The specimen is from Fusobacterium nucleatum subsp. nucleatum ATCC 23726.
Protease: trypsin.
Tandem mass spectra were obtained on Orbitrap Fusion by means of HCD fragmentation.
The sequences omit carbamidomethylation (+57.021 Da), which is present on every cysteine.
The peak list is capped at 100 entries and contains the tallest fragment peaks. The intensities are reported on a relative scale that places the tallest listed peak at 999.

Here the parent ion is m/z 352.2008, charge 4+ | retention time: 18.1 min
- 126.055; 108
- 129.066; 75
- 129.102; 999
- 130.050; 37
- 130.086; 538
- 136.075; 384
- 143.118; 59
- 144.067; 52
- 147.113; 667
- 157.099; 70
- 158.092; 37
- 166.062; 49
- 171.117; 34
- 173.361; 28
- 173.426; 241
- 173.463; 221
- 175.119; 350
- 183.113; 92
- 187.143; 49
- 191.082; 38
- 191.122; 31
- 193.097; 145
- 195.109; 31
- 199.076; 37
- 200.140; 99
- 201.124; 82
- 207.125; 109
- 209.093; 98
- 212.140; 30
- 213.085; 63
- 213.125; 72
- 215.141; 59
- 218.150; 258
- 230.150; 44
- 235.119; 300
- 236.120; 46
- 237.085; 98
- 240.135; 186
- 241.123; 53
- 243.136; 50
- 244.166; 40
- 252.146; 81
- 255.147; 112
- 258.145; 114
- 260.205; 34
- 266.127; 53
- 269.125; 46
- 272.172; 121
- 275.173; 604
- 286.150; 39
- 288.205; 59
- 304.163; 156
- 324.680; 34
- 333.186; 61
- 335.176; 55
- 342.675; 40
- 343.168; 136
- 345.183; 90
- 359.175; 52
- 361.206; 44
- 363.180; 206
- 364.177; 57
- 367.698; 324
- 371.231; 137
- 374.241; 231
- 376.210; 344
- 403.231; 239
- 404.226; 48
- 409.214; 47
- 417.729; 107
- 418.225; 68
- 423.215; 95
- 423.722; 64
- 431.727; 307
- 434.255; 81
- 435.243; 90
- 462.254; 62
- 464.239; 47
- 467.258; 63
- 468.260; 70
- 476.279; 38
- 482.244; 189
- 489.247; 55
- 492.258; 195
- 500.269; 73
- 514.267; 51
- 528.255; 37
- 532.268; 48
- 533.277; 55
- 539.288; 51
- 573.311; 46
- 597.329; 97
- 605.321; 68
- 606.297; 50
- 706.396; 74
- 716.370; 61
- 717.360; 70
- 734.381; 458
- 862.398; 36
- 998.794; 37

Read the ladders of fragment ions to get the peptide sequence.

The precursor ion at m/z 352.2008 carries charge 4+, so its neutral mass is 1404.774 Da.

In the y series, reading runs from the C-terminus and begins at water plus a proton (19.018):
y1 147.113: +128.095 = K
y2 218.150: +71.037 = A
y3 275.173: +57.023 = G
y4 374.241: +99.068 = V
Subtracting the last y ion from MH+: 1031.54 = residues not identified by this step

Stepping through the b ions from the N-terminus, beginning from a proton (1.007):
b2 258.145: +257.138 = tentatively E + K, or R + T, order unknown
b3 371.231: +113.086 = L/I
b4 500.269: +129.038 = E
b5 597.329: +97.060 = P
b6 734.381: +137.052 = H

Given the precursor mass, the b ion at 734.381 and the y ion at 374.241 break bonds that are 298.17 apart: residues not identified by this step

Result: [257.138]LEPH[298.17]VGAK, incomplete where a mass is shown. Each L may be isoleucine.

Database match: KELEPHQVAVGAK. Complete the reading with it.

257.138 Da is KE, whose residues add up to 257.138.
298.17 Da is QVA, whose residues add up to 298.164.
Peptide mass: 1404.773 Da (calculated).

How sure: near certain
Annotated peaks: {"y1-H2O": 129.102, "y1-NH3": 130.086, "y1": 147.113, "y2-H2O": 200.140, "y2-NH3": 201.124, "y2": 218.150, "a2": 230.150, "b2-H2O": 240.135, "b2-NH3": 241.123, "b2": 258.145, "y3": 275.173, "internal-PHQ": 363.180, "b6²⁺": 367.698, "b3": 371.231, "y4": 374.241, "b7-NH3²⁺": 423.215, "b7²⁺": 431.727, "b4": 500.269, "b5": 597.329, "b6-H2O": 716.370, "b6-NH3": 717.360, "b6": 734.381}